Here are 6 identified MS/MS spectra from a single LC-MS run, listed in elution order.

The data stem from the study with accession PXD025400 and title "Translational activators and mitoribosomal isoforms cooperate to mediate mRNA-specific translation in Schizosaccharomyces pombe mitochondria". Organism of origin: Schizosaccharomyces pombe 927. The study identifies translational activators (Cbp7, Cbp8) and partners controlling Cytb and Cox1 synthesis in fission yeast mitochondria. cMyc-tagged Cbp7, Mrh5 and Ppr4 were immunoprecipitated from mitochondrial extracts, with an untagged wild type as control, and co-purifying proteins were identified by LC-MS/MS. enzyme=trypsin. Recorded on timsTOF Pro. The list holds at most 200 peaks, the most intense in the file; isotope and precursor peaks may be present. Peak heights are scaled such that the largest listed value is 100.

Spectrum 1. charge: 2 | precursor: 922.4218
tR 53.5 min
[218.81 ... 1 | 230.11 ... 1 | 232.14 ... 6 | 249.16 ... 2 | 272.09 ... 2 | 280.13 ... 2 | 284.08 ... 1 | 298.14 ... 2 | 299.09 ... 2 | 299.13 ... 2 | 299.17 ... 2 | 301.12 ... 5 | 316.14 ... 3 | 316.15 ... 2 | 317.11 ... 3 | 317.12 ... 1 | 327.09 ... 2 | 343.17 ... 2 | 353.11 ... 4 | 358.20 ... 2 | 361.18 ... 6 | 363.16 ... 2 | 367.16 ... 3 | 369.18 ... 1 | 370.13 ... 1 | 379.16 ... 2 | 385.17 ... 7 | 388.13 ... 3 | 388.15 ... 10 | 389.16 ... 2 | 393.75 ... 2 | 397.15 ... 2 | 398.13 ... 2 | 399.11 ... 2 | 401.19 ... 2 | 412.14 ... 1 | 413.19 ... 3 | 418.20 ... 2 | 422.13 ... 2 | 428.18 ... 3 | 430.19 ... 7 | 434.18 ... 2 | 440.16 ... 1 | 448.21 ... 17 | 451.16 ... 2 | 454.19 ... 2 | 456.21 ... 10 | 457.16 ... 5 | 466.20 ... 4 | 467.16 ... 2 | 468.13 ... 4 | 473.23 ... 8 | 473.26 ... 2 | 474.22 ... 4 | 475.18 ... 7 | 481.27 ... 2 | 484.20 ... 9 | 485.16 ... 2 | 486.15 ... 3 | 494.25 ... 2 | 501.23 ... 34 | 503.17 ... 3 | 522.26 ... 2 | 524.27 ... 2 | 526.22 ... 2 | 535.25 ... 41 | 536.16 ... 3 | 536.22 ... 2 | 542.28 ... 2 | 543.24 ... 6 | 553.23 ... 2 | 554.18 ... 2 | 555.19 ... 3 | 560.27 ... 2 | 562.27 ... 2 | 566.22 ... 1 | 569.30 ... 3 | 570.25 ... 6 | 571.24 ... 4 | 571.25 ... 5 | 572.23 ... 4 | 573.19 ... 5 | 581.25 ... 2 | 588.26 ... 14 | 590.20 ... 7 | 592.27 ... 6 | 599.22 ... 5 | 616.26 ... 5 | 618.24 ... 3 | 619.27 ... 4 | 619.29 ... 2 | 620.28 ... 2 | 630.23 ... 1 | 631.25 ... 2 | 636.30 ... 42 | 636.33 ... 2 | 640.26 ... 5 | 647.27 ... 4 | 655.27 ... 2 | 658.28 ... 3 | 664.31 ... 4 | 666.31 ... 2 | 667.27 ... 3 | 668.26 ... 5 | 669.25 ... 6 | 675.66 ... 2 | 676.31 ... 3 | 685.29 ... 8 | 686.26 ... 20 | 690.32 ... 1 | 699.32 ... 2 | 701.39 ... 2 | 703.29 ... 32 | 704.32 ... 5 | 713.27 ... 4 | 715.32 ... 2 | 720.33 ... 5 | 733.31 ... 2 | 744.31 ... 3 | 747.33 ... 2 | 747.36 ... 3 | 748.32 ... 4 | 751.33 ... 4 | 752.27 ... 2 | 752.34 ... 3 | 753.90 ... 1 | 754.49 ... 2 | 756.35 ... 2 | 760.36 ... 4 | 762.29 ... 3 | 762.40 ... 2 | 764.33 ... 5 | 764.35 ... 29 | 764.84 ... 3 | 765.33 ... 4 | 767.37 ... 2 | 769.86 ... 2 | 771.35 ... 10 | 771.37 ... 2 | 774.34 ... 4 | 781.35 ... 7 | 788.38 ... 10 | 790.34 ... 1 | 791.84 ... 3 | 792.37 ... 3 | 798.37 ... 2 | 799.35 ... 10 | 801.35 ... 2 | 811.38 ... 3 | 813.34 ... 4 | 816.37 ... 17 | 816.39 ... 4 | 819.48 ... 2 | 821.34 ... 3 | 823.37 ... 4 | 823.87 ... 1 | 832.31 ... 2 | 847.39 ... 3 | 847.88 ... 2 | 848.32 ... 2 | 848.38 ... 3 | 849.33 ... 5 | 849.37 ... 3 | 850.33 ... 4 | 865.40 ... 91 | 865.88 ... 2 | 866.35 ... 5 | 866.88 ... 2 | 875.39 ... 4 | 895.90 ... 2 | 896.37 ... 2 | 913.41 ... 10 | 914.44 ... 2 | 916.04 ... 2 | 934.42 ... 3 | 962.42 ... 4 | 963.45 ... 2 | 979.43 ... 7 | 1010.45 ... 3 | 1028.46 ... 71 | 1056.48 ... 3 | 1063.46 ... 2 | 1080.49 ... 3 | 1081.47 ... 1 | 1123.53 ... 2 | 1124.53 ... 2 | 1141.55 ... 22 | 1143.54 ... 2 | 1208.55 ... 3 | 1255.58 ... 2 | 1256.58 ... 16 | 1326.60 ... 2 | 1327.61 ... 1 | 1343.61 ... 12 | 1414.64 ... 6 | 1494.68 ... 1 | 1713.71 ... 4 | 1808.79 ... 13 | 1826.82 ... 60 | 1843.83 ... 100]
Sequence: LSDNASDLYTQTSSEGR
Probability: 0.99
Calculated mass: 1842.8232 Da
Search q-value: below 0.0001
Observed mass: 1842.829 Da
Order taken from the database: S2-D3, G16-R17
Ions assigned:
y2 232.14
y3 361.18
y4 448.21
y5 535.25
y6 636.30
y7 764.35
y8 865.40
y9 1028.46
y10 1141.55
y11 1256.58
y12 1343.61
y13 1414.64
y16++ 865.88
b3 316.14
b4 430.19
b5 501.23
b6 588.26
b7 703.29
b8 816.37
b9 979.43
b10 1080.49
b11 1208.55
y3-H2O 343.17
y6-NH3 619.27
y7-NH3 747.33
y8-H2O 847.39
y8-NH3 848.38
y9-H2O 1010.45
y10-H2O 1123.53
y10-NH3 1124.53
y10-H2O++ 562.27
y12-NH3 1326.60
y13-NH3++ 699.32
y15-H2O++ 813.34
y16-NH3 1713.71
b3-H2O 298.14
b5-NH3 484.20
b6-H2O 570.25
b6-NH3 571.24
b7-H2O 685.29
b7-NH3 686.26
b8-H2O 798.37
b8-NH3 799.35
b9-NH3 962.42
b10-NH3 1063.46
a5 473.23
a6 560.27
a8 788.38
prec-H2O++ 913.41
prec 1843.83
internal TQ 230.11
internal DNA 301.12
internal SDL 316.15
internal SDNA 388.15
y6-NH3 13C 620.28
y8-NH3 13C 849.37
y12-NH3 13C 1327.61

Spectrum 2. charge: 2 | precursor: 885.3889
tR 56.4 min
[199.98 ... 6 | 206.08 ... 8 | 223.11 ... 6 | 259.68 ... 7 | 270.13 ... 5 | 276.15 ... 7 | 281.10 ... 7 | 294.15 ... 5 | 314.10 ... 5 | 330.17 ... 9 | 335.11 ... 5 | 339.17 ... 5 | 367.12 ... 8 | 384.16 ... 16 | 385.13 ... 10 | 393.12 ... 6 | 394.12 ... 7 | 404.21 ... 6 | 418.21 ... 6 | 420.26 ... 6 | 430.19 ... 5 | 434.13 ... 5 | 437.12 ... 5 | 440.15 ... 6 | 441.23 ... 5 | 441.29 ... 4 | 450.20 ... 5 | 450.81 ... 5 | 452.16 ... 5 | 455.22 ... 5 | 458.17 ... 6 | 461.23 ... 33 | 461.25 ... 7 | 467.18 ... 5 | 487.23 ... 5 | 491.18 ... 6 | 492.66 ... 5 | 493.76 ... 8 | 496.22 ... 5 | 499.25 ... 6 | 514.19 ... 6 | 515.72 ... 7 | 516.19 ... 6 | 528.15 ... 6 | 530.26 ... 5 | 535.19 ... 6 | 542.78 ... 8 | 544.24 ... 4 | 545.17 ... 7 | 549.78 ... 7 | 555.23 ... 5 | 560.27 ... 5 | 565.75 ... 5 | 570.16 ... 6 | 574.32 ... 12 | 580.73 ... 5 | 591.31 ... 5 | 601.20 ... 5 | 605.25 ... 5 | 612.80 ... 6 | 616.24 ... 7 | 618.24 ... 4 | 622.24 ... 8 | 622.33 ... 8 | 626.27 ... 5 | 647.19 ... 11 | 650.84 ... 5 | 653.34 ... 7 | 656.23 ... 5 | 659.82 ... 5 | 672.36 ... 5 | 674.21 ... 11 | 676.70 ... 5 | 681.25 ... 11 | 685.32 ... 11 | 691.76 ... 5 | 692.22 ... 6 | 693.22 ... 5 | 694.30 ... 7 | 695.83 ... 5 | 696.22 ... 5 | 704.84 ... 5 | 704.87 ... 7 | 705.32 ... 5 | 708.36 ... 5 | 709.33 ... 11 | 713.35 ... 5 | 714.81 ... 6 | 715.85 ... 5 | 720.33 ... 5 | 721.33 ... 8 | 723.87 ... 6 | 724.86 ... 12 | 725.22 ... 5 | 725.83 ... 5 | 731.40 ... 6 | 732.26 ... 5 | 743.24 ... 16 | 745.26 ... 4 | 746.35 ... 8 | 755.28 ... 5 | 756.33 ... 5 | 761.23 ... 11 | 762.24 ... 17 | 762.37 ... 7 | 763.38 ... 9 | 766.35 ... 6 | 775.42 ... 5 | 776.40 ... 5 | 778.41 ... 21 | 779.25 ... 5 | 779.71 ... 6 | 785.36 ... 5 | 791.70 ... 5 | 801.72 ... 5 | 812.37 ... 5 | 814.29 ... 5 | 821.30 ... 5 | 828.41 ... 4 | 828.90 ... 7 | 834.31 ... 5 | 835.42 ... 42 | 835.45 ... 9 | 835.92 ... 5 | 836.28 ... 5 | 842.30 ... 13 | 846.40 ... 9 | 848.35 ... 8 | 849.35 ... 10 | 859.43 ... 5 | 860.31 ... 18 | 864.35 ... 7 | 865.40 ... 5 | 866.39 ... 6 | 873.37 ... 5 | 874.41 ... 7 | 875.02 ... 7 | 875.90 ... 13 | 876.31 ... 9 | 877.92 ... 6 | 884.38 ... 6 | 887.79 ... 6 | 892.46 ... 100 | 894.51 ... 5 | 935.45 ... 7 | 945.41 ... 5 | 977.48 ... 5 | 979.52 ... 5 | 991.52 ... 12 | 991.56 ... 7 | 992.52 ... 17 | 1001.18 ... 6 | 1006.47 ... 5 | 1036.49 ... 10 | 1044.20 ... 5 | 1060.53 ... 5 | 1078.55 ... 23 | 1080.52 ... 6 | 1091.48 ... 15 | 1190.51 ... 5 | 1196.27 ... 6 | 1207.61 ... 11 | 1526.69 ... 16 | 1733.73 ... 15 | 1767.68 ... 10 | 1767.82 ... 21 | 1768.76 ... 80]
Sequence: EDGTC(+57.02)ESVGGGFIGQEK
Probability: 0.99
Calculated mass: 1768.7574 Da
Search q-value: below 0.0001
Observed mass: 1768.763 Da
Order taken from the database: E1-C5, G11-F12, E16-K17
Ions assigned:
y2 276.15
y3 404.21
y4 461.23
y5 574.32
y7 778.41
y8 835.42
y8++ 418.21
y9 892.46
y10 991.52
y11 1078.55
y12 1207.61
b6 692.22
b7 779.25
y11-H2O 1060.53
y14-H2O++ 725.83
b4-H2O 385.13
b5-H2O 545.17
b6-H2O 674.21
b7-H2O 761.23
b8-H2O 860.31
b6 13C 693.22

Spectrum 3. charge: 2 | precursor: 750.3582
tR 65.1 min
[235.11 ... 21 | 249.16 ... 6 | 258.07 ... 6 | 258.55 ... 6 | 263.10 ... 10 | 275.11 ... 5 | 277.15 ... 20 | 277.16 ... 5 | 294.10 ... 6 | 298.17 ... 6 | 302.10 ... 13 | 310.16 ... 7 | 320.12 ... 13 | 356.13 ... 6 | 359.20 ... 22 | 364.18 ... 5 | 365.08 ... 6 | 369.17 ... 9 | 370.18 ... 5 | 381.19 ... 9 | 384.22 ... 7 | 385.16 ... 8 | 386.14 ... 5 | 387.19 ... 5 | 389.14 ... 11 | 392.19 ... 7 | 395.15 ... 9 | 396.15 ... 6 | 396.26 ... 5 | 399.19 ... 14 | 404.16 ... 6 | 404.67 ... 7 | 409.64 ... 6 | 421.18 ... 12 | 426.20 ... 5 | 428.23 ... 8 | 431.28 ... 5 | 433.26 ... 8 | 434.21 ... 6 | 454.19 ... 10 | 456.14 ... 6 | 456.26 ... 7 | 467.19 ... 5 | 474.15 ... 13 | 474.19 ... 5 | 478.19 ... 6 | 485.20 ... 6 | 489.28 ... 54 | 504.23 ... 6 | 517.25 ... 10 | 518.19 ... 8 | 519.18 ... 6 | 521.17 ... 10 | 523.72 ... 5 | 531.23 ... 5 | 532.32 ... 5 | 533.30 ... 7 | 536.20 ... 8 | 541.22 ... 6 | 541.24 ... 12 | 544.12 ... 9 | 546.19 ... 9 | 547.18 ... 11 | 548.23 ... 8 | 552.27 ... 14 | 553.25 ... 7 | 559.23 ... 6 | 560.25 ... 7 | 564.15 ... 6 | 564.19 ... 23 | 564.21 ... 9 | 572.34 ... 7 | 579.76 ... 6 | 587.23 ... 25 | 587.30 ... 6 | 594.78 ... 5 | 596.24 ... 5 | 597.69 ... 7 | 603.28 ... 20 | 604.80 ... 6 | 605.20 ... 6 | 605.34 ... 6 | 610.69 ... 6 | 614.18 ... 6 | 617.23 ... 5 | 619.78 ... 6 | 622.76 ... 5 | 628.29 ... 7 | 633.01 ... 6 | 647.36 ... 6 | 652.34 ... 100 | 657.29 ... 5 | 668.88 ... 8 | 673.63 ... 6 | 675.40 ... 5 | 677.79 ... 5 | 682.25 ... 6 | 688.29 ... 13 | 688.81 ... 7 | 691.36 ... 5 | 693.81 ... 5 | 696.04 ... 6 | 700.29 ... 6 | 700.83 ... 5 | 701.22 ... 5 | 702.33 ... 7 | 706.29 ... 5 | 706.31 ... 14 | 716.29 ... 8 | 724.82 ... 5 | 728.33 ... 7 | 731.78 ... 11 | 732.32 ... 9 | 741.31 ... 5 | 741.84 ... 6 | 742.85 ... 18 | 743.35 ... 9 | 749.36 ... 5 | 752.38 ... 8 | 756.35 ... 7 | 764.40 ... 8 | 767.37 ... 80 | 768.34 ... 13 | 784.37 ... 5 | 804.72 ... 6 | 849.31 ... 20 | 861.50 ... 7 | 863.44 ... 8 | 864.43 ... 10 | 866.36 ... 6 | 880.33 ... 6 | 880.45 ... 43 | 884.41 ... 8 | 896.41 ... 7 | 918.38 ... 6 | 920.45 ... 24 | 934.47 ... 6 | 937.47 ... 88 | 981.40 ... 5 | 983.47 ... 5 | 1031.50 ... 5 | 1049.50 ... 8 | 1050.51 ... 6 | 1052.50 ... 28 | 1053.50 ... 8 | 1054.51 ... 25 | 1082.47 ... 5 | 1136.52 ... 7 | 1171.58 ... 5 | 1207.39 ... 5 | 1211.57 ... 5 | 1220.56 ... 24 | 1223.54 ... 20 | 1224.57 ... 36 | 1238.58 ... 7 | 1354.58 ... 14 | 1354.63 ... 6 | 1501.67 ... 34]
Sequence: LYSSEGLFEDPSR
Probability: 0.90
Calculated mass: 1498.6940 Da
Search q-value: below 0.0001
Observed mass: 1498.702 Da
Order taken from the database: L7-F8, E9-D10, S12-R13
Ions assigned:
y3 359.20
y5 603.28
y7 863.44
y8 920.45
y9 1049.50
y10 1136.52
y11 1223.54
y12++ 693.81
b2 277.15
b11 1238.58
y6-H2O 732.32
y9-H2O 1031.50
y10-NH3++ 560.25
b11-H2O 1220.56
a2 249.16
prec-NH3++ 741.84
y9 13C 1050.51
Further peaks fit a co-eluting peptide: FDGEDGLDYGGLSR [z=2] - y5 489.28, b5 564.19, y6 652.34, y7 767.37, y8 880.45

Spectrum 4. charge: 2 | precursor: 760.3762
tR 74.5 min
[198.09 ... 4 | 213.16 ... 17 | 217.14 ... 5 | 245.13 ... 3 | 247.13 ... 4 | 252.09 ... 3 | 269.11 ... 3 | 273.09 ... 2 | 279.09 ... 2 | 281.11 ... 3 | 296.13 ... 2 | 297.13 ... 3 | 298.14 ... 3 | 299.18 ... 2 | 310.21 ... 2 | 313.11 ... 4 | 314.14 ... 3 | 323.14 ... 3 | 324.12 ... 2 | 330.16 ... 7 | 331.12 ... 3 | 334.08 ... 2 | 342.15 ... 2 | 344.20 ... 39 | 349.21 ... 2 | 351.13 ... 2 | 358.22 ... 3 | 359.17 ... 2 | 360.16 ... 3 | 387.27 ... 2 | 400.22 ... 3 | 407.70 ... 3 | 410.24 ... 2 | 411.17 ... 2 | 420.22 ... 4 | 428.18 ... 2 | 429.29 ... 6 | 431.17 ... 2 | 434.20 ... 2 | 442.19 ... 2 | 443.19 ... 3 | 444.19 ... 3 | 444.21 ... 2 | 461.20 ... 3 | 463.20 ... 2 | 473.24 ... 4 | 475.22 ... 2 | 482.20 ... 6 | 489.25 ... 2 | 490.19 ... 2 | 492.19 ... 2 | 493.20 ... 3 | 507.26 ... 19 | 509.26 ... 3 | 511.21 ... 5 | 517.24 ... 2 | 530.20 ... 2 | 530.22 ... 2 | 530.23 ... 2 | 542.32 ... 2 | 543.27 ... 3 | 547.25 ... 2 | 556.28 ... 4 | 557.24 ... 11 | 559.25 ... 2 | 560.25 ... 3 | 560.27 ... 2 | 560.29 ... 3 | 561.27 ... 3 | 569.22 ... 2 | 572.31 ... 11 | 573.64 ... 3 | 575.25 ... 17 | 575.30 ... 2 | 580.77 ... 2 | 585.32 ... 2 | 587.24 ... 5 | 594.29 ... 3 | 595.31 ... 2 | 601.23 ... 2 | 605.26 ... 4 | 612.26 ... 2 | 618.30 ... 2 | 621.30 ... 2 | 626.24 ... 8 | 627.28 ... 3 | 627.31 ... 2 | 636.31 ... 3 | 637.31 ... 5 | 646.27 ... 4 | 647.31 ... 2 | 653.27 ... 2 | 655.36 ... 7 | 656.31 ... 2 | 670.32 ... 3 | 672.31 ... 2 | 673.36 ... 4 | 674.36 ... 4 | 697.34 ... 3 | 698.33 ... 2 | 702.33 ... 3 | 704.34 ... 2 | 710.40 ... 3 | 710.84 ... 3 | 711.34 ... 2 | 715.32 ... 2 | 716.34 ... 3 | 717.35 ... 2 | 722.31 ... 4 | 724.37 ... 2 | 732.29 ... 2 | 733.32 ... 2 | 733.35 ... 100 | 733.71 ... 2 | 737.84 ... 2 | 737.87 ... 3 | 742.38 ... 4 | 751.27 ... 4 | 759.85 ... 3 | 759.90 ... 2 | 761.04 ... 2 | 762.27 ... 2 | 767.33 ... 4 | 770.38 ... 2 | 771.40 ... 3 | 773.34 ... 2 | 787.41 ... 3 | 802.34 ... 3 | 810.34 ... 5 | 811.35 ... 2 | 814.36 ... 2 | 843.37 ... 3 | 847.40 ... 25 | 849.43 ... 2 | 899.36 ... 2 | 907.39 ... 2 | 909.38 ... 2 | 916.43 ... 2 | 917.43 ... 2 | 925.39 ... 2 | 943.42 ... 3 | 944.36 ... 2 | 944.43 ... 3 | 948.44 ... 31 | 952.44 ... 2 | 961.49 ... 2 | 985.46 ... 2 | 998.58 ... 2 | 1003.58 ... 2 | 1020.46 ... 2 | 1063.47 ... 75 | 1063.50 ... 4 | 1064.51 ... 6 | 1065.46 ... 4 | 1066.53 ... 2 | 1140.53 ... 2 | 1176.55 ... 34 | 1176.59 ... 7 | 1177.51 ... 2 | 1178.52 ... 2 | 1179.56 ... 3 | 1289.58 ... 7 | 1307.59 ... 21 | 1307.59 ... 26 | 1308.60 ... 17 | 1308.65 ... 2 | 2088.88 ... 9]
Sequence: VIMIDTNPESWSK
Probability: 0.99
Calculated mass: 1518.7388 Da
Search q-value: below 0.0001
Observed mass: 1518.738 Da
Order taken from the database: P8-E9, W11-K13
Ions assigned:
y3 420.22
y4 507.26
y6 733.35
y7 847.40
y8 948.44
y9 1063.47
y10 1176.55
y11 1307.59
y12++ 710.84
b2 213.16
b3 344.20
b5 572.31
b6 673.36
b7 787.41
y4-H2O 489.25
y5-H2O 618.30
y11-H2O 1289.58
y12-NH3++ 702.33
b6-H2O 655.36
b7-NH3 770.38
internal PES 314.14
internal MID 360.16
internal DTNP 428.18
internal IDTN 444.21
internal IMID 473.24
internal PESWS 587.24
y11 13C 1308.60

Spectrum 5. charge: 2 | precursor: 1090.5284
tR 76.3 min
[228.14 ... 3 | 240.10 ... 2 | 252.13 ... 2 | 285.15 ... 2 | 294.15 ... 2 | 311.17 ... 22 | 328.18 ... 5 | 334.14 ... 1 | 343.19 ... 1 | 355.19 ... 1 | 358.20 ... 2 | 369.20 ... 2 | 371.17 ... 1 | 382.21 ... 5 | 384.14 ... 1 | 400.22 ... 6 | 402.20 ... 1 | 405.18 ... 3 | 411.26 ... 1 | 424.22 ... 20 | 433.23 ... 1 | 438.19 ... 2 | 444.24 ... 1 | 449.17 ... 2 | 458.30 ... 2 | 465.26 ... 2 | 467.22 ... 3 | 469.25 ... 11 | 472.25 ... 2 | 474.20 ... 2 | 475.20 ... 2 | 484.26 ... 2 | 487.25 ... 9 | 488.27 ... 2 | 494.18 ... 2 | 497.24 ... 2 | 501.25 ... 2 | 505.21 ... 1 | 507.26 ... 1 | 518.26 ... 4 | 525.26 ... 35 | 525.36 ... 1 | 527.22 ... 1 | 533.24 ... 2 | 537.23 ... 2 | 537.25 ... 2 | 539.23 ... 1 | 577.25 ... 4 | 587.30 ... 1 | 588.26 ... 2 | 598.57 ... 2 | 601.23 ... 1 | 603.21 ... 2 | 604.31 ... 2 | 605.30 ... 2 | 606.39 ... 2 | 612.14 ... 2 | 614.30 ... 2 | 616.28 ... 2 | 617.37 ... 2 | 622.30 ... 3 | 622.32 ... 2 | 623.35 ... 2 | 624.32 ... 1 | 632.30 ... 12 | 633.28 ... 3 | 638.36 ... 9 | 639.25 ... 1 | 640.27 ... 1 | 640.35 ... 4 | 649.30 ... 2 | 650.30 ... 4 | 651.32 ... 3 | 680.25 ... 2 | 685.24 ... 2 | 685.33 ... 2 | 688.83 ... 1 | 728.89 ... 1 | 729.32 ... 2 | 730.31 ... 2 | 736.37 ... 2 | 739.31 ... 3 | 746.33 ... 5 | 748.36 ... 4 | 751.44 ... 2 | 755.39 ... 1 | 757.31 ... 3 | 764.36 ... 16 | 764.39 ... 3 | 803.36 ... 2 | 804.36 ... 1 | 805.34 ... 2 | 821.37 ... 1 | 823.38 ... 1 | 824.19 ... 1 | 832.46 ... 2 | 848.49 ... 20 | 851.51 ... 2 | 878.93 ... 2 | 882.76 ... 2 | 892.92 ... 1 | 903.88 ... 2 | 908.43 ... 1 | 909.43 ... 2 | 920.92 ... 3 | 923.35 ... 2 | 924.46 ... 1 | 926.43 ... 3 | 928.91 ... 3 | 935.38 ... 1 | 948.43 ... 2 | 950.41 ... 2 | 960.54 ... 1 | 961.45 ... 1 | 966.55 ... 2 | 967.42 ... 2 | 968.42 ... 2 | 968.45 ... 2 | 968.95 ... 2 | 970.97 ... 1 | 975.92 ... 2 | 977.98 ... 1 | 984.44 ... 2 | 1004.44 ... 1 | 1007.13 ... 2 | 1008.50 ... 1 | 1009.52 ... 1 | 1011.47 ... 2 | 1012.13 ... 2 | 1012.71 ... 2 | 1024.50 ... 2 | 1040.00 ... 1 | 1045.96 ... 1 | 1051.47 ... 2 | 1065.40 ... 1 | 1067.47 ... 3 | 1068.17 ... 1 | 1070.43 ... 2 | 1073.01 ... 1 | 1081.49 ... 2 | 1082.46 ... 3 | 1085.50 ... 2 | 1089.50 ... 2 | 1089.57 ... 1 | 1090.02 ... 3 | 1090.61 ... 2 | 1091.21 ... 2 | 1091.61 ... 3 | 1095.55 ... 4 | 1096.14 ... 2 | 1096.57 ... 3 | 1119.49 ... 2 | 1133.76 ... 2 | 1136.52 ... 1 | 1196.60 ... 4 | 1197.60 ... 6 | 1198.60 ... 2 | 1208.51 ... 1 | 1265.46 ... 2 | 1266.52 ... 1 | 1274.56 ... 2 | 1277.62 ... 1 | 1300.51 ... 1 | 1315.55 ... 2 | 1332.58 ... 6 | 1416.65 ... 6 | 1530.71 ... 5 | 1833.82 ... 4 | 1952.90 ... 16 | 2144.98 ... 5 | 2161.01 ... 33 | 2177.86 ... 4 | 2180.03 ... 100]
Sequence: NLTASYNGYTSC(+57.02)PLLTGYGK
Probability: 0.99
Calculated mass: 2179.0256 Da
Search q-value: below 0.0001
Observed mass: 2179.042 Da
Order taken from the database: N1-L2, G17-K20
Ions assigned:
y4 424.22
y5 525.26
y6 638.36
y7 751.44
y8 848.49
y9 1008.50
y10 1095.55
y11 1196.60
y14 1530.71
y17++ 926.43
y18 1952.90
b4 400.22
b5 487.25
b6 650.30
b7 764.36
b8 821.37
b9 984.44
b10 1085.50
b12 1332.58
y5-H2O 507.26
y17-H2O 1833.82
y18-NH3++ 968.45
y19-H2O++ 1024.50
b3-H2O 311.17
b4-H2O 382.21
b5-H2O 469.25
b6-H2O 632.30
b6-NH3 633.28
b7-H2O 746.33
b8-H2O 803.36
b9-NH3 967.42
b10-H2O 1067.47
a6 622.32
prec 2180.03
internal C(+57.02)PLL 484.26
b8-H2O 13C 804.36
y18-NH3++ 13C 968.95

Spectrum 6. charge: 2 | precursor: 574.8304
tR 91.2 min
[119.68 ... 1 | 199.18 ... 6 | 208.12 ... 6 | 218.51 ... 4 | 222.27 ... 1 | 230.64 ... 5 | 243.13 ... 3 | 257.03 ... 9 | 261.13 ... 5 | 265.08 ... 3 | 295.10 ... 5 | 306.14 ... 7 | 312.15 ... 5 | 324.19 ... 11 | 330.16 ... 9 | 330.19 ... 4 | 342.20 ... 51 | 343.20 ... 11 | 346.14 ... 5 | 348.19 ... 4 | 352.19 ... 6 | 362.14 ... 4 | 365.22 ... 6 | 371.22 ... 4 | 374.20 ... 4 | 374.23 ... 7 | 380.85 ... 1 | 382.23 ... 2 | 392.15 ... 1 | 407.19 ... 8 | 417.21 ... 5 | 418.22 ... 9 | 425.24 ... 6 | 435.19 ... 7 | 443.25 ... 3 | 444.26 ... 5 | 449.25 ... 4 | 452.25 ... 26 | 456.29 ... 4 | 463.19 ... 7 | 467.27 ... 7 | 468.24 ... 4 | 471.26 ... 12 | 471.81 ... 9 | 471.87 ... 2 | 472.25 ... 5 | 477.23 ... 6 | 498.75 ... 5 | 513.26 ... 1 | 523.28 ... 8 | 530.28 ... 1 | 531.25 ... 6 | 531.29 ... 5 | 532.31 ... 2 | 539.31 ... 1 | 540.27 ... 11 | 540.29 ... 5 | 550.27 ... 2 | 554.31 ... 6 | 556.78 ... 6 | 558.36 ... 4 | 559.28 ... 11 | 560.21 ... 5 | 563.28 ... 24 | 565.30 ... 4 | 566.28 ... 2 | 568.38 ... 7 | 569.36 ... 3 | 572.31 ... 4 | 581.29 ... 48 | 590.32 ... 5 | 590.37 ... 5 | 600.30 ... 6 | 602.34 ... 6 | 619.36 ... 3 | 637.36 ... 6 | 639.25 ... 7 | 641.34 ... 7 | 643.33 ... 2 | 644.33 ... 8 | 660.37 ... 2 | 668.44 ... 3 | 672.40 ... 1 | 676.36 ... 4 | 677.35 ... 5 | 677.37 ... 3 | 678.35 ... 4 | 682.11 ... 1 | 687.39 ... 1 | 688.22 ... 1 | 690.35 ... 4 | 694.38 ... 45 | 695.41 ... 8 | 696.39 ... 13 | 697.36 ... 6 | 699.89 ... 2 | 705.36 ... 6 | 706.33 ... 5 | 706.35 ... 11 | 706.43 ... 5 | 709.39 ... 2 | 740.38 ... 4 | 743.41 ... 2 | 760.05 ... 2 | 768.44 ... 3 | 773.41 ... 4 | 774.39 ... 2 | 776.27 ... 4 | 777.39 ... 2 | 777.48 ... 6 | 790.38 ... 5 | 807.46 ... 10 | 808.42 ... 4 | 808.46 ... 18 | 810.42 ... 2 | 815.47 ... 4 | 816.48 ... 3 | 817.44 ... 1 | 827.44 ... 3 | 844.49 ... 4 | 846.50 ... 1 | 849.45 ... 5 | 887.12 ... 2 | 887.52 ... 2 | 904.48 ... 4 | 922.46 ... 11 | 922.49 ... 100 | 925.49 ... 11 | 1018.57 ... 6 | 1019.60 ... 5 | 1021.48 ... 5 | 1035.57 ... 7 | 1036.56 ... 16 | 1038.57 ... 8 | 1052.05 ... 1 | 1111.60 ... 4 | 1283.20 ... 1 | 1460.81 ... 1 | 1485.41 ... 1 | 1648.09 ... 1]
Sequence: LIDLLESFAK
Probability: 0.99
Calculated mass: 1147.6489 Da
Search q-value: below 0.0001
Observed mass: 1147.646 Da
Order taken from the database: F8-K10
Ions assigned:
y3 365.22
y4 452.25
y5 581.29
y6 694.38
y7 807.46
y8 922.49
y9 1035.57
b3 342.20
b5 568.38
y3-NH3 348.19
y5-H2O 563.28
y6-H2O 676.36
y6-NH3 677.35
y8-H2O 904.48
y9-NH3 1018.57
b3-H2O 324.19
internal SFA 306.14
internal ESFA 435.19
internal LLES 443.25
y6-NH3 13C 678.35